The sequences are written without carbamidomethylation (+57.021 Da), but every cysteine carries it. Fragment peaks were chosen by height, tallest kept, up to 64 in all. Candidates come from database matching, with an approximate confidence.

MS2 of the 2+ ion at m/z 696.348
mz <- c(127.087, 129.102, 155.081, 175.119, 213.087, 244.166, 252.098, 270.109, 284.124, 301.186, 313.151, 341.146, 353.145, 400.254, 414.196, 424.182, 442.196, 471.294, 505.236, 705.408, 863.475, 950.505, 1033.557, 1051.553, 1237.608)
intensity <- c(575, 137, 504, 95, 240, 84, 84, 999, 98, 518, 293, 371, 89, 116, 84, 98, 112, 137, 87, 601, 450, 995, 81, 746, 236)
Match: GPDATSGTPHAVGPK, probability 0.99
Modified residues: none; Cleavages seen: 10 of 14; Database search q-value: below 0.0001; Observed mass: 1390.681 Da
Identified fragments:
270.11,b3
950.51,y10
1051.55,y11
705.41,y7
127.09,a2
301.19,y3
155.08,b2
863.48,y9
341.15,b4
313.15,a4
213.09,internal PD
1237.61,y13
129.10,y1-H2O
471.29,y5
400.25,y4
442.20,b5
424.18,b5-H2O
284.12,internal PDA
414.20,a5
252.10,b3-H2O
244.17,y2
1033.56,y11-H2O

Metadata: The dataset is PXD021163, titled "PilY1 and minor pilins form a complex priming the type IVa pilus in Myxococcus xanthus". Species: Myxococcus xanthus DK 1622. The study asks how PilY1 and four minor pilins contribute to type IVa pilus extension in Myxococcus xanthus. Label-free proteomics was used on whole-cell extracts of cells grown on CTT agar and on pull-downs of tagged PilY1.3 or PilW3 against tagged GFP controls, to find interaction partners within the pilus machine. Conditions of this sample: strain: DK1622 derivative. The enzyme used for digestion was trypsin. Note that the instrument was Q Exactive.